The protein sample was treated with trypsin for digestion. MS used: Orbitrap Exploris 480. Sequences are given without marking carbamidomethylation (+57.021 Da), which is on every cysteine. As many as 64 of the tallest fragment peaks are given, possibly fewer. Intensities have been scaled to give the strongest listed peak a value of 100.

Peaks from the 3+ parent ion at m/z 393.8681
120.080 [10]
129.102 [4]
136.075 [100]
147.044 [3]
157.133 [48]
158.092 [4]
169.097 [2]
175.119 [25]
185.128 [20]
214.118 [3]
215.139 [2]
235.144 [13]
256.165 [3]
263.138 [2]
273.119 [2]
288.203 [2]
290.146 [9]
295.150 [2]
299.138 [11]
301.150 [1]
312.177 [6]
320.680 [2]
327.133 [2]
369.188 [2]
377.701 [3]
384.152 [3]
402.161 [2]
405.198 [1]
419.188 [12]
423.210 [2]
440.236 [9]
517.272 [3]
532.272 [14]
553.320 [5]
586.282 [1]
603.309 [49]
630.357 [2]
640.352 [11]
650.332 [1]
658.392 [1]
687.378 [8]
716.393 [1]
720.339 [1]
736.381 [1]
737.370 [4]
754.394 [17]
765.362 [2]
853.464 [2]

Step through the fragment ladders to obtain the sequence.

A precursor at m/z 393.8681 with charge 3+ means a neutral mass of 1178.582 Da.

y fragments, read from the C-terminus, starting with one water and one proton (19.018):
y1 175.119: +156.101 = R
y2 312.177: +137.058 = H
y3 440.236: +128.059 = Q
y4 553.320: +113.084 = L/I
y5 640.352: +87.032 = S
y6 754.394: +114.042 = N
y7 853.464: +99.070 = V
How far from the last y ion to MH+? 326.13 = perhaps Y + Y

Reading, N- to C-terminus: [326.13]VNSLQHR (unresolved stretches are given as masses). Any L could be I.

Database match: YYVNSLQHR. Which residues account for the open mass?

- YY: calculated 326.127, observed 326.13
The whole peptide comes to 1178.583 Da, against 1178.582 measured.

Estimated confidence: 0.99
Peak identities:
- 136.075: Imm-Y
- 158.092: y1-NH3+
- 175.119: y1+
- 214.118: VN internal
- 235.144: YV-CO internal
- 263.138: YV internal
- 295.150: y2-NH3+
- 299.138: a2+
- 301.150: VNS internal
- 312.177: y2+
- 320.680: y5++
- 327.133: b2+
- 369.188: y6-NH3++
- 377.701: y6++
- 423.210: y3-NH3+
- 440.236: y3+
- 553.320: y4+
- 640.352: y5+
- 736.381: y6-H2O+
- 737.370: y6-NH3+
- 754.394: y6+
- 853.464: y7+